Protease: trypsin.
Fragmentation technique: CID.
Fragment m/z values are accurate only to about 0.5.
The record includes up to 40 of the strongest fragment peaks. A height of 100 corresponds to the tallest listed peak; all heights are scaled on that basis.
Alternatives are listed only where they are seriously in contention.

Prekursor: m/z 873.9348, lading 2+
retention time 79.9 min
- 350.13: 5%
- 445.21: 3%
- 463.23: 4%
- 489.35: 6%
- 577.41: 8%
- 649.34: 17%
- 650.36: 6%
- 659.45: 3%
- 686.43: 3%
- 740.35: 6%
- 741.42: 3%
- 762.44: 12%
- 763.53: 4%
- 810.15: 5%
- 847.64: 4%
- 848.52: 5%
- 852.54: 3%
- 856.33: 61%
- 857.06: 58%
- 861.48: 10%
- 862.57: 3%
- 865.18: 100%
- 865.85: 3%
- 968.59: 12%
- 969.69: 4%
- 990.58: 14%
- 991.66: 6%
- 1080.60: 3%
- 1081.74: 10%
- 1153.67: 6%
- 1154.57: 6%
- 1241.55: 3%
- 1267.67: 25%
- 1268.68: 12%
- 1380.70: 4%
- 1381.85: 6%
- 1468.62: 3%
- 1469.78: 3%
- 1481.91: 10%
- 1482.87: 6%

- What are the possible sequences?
  QHTINYEVLC[+57.0215]NLSR
Reliability: 0.99
Close rivals: none in contention

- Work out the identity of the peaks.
  b3-NH3 (350.13) | b4-NH3 (463.23) | y4 (489.35) | y5 (649.34) | y5 isotope (650.36) | b6-NH3 (740.35) | y6 (762.44) | y6 isotope (763.53) | y13^2+ (810.15) | y7 (861.48) | y7 isotope (862.57) | precursor-H2O^2+ (865.18) | b8-NH3 (968.59) | b8-NH3 isotope (969.69) | y8 (990.58) | y8 isotope (991.66) | b9-H2O (1080.60) | y9 (1153.67) | y9 isotope (1154.57) | b10-NH3 (1241.55) | y10 (1267.67) | y10 isotope (1268.68) | y11 (1380.70) | y12 (1481.91) | y12 isotope (1482.87)

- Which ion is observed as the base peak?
  The identity of the m/z 865.18 peak is precursor-H2O^2+: the whole peptide after loss of water.

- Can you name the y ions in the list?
  y4, y5, y6, y7, y8, y9, y10, y11, y12 and y13.

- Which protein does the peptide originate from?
  Alanine racemase (alr, A6QIR5), residues 349 to 362.